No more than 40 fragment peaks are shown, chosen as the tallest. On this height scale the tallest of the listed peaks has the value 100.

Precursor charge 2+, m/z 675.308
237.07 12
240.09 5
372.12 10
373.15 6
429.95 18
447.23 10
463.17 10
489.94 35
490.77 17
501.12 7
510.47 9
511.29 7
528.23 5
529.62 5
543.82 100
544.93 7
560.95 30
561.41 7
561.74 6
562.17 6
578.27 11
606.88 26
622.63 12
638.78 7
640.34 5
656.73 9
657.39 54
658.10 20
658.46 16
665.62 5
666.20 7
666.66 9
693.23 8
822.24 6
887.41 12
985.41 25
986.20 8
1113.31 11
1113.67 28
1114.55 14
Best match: HVKYEDDNSSR
ID confidence: 0.99
Formula: C55H84N18O22 | Share of listed intensity explained: 40% | Bonds covered: 7 of 10 | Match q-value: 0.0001 | Observed mass: 1348.601 Da
Peak annotations: b2 at 237.07, y4 at 463.17, b4-H2O at 510.47, b4 at 528.23, y5-NH3 at 561.41, y5 at 578.27, y10^2+ at 606.88, b5-NH3 at 640.34, b5 at 657.39, p-H2O^2+ at 666.66, y6 at 693.23, y7 at 822.24, b7 at 887.41, y8 at 985.41, y9 at 1113.67, y9 iso1 at 1114.55

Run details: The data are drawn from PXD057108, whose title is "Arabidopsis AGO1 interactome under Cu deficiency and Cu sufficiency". This sample is of Arabidopsis thaliana origin. Conditions of this sample: strain: Col-0; material: seedlings; time: 12 days growth; extract: Strep-Tactin affinity purification of TST-AGO1 complexes. Protease used: trypsin. The measurements used Orbitrap Fusion as the mass spectrometer and CID for fragmentation. Low-resolution MS/MS; allow 0.5 m/z on fragment masses.